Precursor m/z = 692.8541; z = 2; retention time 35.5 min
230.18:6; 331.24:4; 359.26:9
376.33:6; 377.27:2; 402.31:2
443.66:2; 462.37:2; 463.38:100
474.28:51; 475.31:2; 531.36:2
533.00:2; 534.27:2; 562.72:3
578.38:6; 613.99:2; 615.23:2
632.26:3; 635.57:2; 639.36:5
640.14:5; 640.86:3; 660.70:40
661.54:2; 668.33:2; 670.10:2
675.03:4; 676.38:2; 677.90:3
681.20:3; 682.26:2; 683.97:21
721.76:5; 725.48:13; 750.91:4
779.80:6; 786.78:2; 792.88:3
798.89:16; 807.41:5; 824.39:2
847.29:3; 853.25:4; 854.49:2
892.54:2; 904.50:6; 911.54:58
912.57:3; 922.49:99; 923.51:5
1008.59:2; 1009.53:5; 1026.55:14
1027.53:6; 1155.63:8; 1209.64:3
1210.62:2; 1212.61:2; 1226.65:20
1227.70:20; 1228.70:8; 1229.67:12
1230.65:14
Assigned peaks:
y1	376.33
y2	463.38
y3	578.38
y4	725.48
y6	911.54
y7	1026.55
b1	359.26
b2	474.28
b3	531.36
b5	807.41
b6	922.49
y7-H2O	1008.59
b6-H2O	904.50
a1	331.24
prec-H2O++	683.97
y1 13C	377.27
b2 13C	475.31
y6 13C	912.57
b6 13C	923.51
y7 13C	1027.53
First choice: [TMT6plex]-EDGEFDSK[TMT6plex]
Confidence: secure, 99%
PTMs: a TMT 6/10/11-plex tag on the N-terminus and a TMT 6/10/11-plex tag on K8; Calculated monoisotopic mass: 1383.6924 Da; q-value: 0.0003; Organism: Homo sapiens; Observed mass: 1383.694 Da; Order taken from the database: none

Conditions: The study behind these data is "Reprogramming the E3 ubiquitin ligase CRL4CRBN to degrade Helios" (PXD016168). The sample analysed here came from Homo sapiens. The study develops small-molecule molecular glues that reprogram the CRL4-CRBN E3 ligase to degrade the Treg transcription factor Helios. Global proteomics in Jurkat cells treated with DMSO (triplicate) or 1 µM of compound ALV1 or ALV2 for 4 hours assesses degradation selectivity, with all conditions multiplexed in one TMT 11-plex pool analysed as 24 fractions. Experimental condition: run type: fraction series; strain: Jurkat; material: cells; health: T-cell acute lymphoblastic leukemia cell line; time: 4 hours; tmt channels: vehicle (DMSO) x3, ALV1 1 µM, ALV2 1 µM; fraction: 13. Protease: trypsin. The mass spectrometer used was Orbitrap Fusion Lumos, with CID as the fragmentation method. Fragment masses are of low resolution, good to about 0.5 m/z.